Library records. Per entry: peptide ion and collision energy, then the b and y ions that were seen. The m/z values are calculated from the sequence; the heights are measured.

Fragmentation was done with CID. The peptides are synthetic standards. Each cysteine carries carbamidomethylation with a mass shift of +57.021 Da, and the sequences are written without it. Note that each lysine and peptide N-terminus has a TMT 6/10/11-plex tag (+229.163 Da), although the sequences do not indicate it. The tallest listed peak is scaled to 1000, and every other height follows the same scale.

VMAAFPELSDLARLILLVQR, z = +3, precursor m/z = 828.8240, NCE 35
303.178 [20] (y2)
329.239 [150] (b1)
402.246 [30] (y3)
460.279 [130] (b2)
505.845 [30] (y8²⁺)
515.330 [60] (y4)
531.316 [170] (b3)
541.364 [10] (y9²⁺)
597.906 [590] (y10²⁺)
602.353 [350] (b4)
628.414 [140] (y5)
655.419 [40] (y11²⁺)
698.935 [30] (y12²⁺)
741.498 [140] (y6)
749.422 [500] (b5)
755.477 [530] (y13²⁺)
815.945 [70] (b13²⁺)
846.474 [10] (b6)
854.582 [160] (y7)
868.525 [280] (y15²⁺)
872.487 [110] (b14²⁺)
929.029 [240] (b15²⁺)
942.059 [210] (y16²⁺)
975.517 [220] (b7)
977.578 [300] (y17²⁺)
985.571 [350] (b16²⁺)
1013.096 [380] (y18²⁺)
1042.113 [370] (b17²⁺)
1078.617 [1000] (y19²⁺)
1081.720 [20] (y9)
1088.601 [40] (b8)
1091.647 [200] (b18²⁺)
1155.677 [230] (b19²⁺)
1175.633 [10] (b9)
1194.804 [50] (y10)
1290.660 [170] (b10)
1403.744 [10] (b11)
1474.781 [10] (b12)

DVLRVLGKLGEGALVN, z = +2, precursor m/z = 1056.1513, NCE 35
345.213 [54] (y3)
444.266 [14] (b2)
557.350 [27] (b3)
670.445 [135] (b8²⁺)
713.451 [135] (b4)
726.987 [243] (b9²⁺)
755.498 [162] (b10²⁺)
812.519 [54] (b5)
820.019 [1000] (b11²⁺)
834.522 [27] (y14²⁺)
848.530 [243] (b12²⁺)
884.048 [892] (b13²⁺)
925.603 [162] (b6)
940.590 [959] (b14²⁺)
982.625 [95] (b7)
990.125 [959] (b15²⁺)
1129.678 [14] (y9)
1186.699 [54] (y10)
1299.783 [27] (y11)
1339.883 [81] (b8)
1398.852 [27] (y12)
1452.967 [81] (b9)
1509.988 [14] (b10)
1639.031 [14] (b11)
1767.105 [41] (y15)

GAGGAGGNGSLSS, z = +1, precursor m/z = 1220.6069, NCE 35
358.229 [20] (b2)
415.250 [70] (b3)
472.272 [120] (b4)
543.309 [100] (b5)
600.330 [200] (b6)
657.352 [100] (b7)
749.342 [20] (y9)
771.395 [410] (b8)
806.364 [20] (y10)
828.416 [150] (b9)
863.385 [20] (y11)
915.448 [590] (b10)
934.422 [20] (y12)
1028.532 [690] (b11)
1115.564 [1000] (b12)

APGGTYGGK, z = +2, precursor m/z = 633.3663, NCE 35
301.207 [350] (b1)
376.276 [130] (y1)
377.718 [20] (y5²⁺)
398.260 [10] (b2)
406.229 [10] (y6²⁺)
433.297 [80] (y2)
434.740 [20] (y7²⁺)
455.282 [30] (b3)
483.266 [260] (y8²⁺)
490.319 [180] (y3)
512.303 [40] (b4)
613.351 [210] (b5)
653.382 [130] (y4)
754.430 [60] (y5)
776.414 [50] (b6)
811.451 [70] (y6)
833.435 [30] (b7)
868.473 [70] (y7)
890.457 [30] (b8)
965.525 [1000] (y8)

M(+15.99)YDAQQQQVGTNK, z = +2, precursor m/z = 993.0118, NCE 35
376.276 [143] (y1)
591.366 [1000] (y3)
648.388 [571] (y4)
655.296 [571] (b3)
747.456 [286] (y5)
875.515 [286] (y6)
1330.728 [1000] (y10)
1337.636 [143] (b9)
1609.748 [143] (b12)

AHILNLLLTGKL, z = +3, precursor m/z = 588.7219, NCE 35
380.760 [29] (y5²⁺)
389.742 [143] (b5²⁺)
438.266 [14] (b2)
446.284 [543] (b6²⁺)
489.360 [186] (y2)
493.844 [29] (y7²⁺)
502.826 [842] (b7²⁺)
546.381 [529] (y3)
550.866 [29] (y8²⁺)
551.350 [86] (b3)
559.368 [1000] (b8²⁺)
609.892 [657] (b9²⁺)
638.403 [57] (b10²⁺)
647.429 [400] (y4)
664.434 [29] (b4)
760.513 [214] (y5)
873.597 [43] (y6)
891.561 [14] (b6)
1004.645 [29] (b7)

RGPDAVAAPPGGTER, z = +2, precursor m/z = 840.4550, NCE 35
386.271 [80] (b1)
519.252 [10] (y5)
540.346 [10] (b3)
616.305 [10] (y6)
638.354 [120] (b12²⁺)
655.372 [950] (b4)
713.358 [170] (y7)
726.410 [40] (b5)
753.399 [80] (b14²⁺)
784.395 [50] (y8)
825.478 [40] (b6)
855.432 [30] (y9)
896.515 [50] (b7)
954.500 [30] (y10)
967.552 [210] (b8)
1025.537 [1000] (y11)
1064.605 [10] (b9)
1140.564 [10] (y12)
1237.617 [30] (y13)
1294.639 [190] (y14)
1505.791 [130] (b14)

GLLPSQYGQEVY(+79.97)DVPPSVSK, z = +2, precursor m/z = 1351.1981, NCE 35
400.276 [30] (b2)
463.308 [60] (y2)
513.360 [120] (b3)
562.376 [30] (y3)
649.408 [40] (y4)
697.445 [20] (b5)
746.461 [90] (y5)
825.503 [140] (b6)
843.514 [1000] (y6)
942.582 [310] (y7)
988.567 [70] (b7)
1045.588 [30] (b8)
1046.495 [20] (y16²⁺)
1057.609 [40] (y8)
1173.646 [50] (b9)
1300.639 [50] (y9)
1302.689 [430] (b10)
1399.707 [30] (y10)
1401.758 [80] (b11)
1644.787 [30] (b12)
1713.830 [30] (y13)
1759.814 [290] (b13)
1858.883 [520] (b14)
1876.893 [20] (y14)
1955.935 [20] (b15)

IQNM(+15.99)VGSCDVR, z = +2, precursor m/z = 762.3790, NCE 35
274.187 [1000] (y2)
343.254 [111] (b1)
732.391 [222] (b4)
1250.571 [778] (b9)

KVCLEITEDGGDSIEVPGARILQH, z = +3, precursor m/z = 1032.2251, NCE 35
423.767 [10] (b3²⁺)
446.262 [40] (y8²⁺)
480.309 [20] (b4²⁺)
495.796 [10] (y9²⁺)
544.831 [150] (b5²⁺)
560.317 [10] (y10²⁺)
587.428 [60] (b1)
601.373 [70] (b6²⁺)
616.859 [10] (y11²⁺)
651.896 [70] (b7²⁺)
660.375 [60] (y12²⁺)
666.405 [40] (y5)
686.497 [40] (b2)
716.418 [100] (b8²⁺)
717.889 [20] (y13²⁺)
737.442 [40] (y6)
746.399 [20] (y14²⁺)
773.931 [390] (b9²⁺)
774.910 [260] (y15²⁺)
794.463 [40] (y7)
802.442 [60] (b10²⁺)
830.953 [50] (b11²⁺)
832.424 [30] (y16²⁺)
846.527 [10] (b3)
888.466 [500] (b12²⁺)
891.516 [1000] (y8)
896.945 [40] (y17²⁺)
931.982 [280] (b13²⁺)
947.469 [30] (y18²⁺)
959.611 [50] (b4)
988.524 [110] (b14²⁺)
990.584 [250] (y9)
1004.011 [30] (y19²⁺)
1053.045 [700] (b15²⁺)
1088.654 [140] (b5)
1102.580 [600] (b16²⁺)
1119.627 [200] (y10)
1179.617 [10] (b18²⁺)
1201.738 [80] (b6)
1215.135 [10] (b19²⁺)
1232.711 [60] (y11)
1254.624 [20] (y23²⁺)
1293.186 [50] (b20²⁺)
1302.786 [40] (b7)
1319.743 [90] (y12)
1349.728 [60] (b21²⁺)
1406.270 [140] (b22²⁺)
1431.828 [50] (b8)
1434.770 [30] (y13)
1470.299 [340] (b23²⁺)
1491.791 [30] (y14)
1546.855 [120] (b9)
1548.813 [90] (y15)
1603.877 [10] (b10)
1663.840 [20] (y16)
1775.925 [50] (b12)
1792.882 [10] (y17)
1893.930 [10] (y18)

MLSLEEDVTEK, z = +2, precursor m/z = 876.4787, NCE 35
361.211 [526] (b1)
376.276 [631] (y1)
474.295 [316] (b2)
475.256 [53] (y6²⁺)
505.318 [316] (y2)
561.327 [1000] (b3)
606.366 [316] (y3)
674.411 [211] (b4)
705.434 [842] (y4)
803.453 [368] (b5)
820.461 [263] (y5)
932.496 [263] (b6)
949.504 [316] (y6)
1047.523 [684] (b7)
1078.547 [316] (y7)
1146.591 [211] (b8)
1191.631 [211] (y8)
1247.639 [211] (b9)
1278.663 [368] (y9)
1376.682 [211] (b10)
1391.747 [263] (y10)